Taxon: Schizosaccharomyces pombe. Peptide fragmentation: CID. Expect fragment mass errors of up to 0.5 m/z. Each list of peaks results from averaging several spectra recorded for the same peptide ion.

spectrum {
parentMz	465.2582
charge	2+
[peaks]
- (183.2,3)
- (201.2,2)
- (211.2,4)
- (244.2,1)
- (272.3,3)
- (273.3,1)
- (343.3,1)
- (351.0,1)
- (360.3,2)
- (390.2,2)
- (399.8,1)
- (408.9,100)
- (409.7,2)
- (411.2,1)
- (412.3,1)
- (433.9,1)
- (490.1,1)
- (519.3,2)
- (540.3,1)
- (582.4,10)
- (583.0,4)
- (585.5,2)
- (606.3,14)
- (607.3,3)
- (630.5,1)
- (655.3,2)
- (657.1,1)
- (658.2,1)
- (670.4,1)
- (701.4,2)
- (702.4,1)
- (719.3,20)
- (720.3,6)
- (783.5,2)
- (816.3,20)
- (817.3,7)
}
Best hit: IPISEGWK
Match probability: 99%
Chemical formula: C44H68N10O12; Explained intensity: 79%; Source protein: NAD/NADP-dependent indole-3-acetaldehyde reductase (SPAC19G12.09, O13848); Order not fixed by the main ion series: S4-E5, G6-K8
Marked peaks:
- 183.2: a2
- 211.2: b2
- 360.3: y6(2+)
- 390.2: y3
- 408.9: y7(2+)
- 606.3: y5
- 607.3: y5 isotope
- 719.3: y6
- 720.3: y6 isotope
- 816.3: y7
- 817.3: y7 isotope